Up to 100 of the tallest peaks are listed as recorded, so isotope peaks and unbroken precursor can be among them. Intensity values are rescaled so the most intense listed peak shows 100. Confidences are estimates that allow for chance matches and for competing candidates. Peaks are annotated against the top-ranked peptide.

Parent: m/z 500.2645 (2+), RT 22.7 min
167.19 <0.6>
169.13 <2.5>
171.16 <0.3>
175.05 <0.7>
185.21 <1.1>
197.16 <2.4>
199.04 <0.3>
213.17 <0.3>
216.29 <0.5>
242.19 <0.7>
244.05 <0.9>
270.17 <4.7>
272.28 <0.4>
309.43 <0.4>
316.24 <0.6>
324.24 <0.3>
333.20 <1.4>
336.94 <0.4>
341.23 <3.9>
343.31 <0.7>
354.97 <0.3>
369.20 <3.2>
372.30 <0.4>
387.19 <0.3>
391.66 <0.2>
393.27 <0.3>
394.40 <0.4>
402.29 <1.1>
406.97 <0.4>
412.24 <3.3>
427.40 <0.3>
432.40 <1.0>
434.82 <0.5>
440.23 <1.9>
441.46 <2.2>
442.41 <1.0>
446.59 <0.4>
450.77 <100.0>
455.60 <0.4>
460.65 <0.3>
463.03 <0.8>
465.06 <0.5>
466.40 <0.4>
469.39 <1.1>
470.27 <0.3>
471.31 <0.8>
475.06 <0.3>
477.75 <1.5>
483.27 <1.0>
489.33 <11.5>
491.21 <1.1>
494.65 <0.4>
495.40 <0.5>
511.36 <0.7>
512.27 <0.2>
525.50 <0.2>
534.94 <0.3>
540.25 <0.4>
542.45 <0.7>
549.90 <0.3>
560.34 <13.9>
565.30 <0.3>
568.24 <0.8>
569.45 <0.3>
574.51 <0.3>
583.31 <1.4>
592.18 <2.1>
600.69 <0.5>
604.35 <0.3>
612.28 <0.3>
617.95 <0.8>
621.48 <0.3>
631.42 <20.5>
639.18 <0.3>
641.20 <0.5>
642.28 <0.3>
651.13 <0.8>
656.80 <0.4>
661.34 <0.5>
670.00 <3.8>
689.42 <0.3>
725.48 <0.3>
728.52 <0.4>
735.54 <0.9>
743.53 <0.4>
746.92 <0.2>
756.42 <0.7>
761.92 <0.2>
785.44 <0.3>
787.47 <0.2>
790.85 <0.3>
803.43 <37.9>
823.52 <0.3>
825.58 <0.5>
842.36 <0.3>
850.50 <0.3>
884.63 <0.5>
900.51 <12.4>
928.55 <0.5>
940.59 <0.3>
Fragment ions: y5 (489.33); y6 (560.34); y7 (631.42); y8 (803.43); y9 (900.51); y9^2+ (450.77); b2 (197.16); b3 (369.20); a2 (169.13); a3 (341.23); a4 (412.24)
First choice: VPD[+57.0215]AAGVSAR [0.90]
Modified residues: carbamidomethylation on D3
Monoisotopic mass: 998.5145 Da
Explained intensity: 79%
Backbone bonds with an ion: 5 of 9
Observed mass: 998.514 Da

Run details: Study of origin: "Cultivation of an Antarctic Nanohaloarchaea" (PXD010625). Conditions of this sample: run type: fraction series; organism: Candidatus Nanohaloarchaeum antarcticus with Halorubrum lacusprofundi (enrichment co-culture); material: cells (whole cell protein extract); extract: SDS-PAGE gel slice, in-gel trypsin digest; fraction: gel slice 52-95 kDa. Digestion was done with trypsin. The experiment used Orbitrap Fusion Lumos as its mass spectrometer. MS2 resolution: low (0.5 m/z tolerance).